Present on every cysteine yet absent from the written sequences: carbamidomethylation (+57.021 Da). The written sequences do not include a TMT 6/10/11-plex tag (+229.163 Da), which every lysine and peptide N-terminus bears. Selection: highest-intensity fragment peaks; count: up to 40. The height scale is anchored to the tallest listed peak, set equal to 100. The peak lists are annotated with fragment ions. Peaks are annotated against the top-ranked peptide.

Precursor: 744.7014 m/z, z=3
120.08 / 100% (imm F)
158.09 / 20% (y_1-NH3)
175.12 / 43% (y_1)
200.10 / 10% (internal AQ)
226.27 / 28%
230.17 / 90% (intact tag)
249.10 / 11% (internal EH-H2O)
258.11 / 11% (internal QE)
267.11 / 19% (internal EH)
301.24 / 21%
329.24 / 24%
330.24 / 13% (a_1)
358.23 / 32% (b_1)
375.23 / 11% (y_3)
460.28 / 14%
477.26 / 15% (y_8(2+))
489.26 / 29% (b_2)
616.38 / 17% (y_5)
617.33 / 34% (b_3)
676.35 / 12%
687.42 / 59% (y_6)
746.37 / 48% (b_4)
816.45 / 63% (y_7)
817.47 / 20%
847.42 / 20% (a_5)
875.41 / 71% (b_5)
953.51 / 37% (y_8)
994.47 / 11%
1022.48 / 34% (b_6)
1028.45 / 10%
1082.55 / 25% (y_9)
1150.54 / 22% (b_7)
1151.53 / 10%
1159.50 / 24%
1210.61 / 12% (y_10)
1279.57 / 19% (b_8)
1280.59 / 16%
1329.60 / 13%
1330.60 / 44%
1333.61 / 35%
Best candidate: QMQEEFQEHEAQLLSR (confidence 99%)
Mods: only the fixed ones | Calculated mass: 2231.0844 Da | From protein: Mitochondrial ubiquitin ligase activator of NFKB 1 (MUL1, Q969V5) | Measured neutral mass: 2231.082 Da | Residues whose order the peaks leave open: Q12-L13, L14-S15

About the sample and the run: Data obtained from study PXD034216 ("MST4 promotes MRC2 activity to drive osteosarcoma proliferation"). The sample under study is from Homo sapiens. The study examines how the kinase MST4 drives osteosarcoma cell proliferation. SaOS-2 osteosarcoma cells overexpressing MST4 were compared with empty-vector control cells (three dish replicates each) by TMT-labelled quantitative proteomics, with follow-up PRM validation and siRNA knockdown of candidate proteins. Sample conditions: strain: SaOS-2; material: osteosarcoma cells; tmt mix: MST4 overexpression and empty vector control, three replicates each. The protein sample was treated with trypsin for digestion. MS instrument: Orbitrap Fusion | fragmentation: HCD.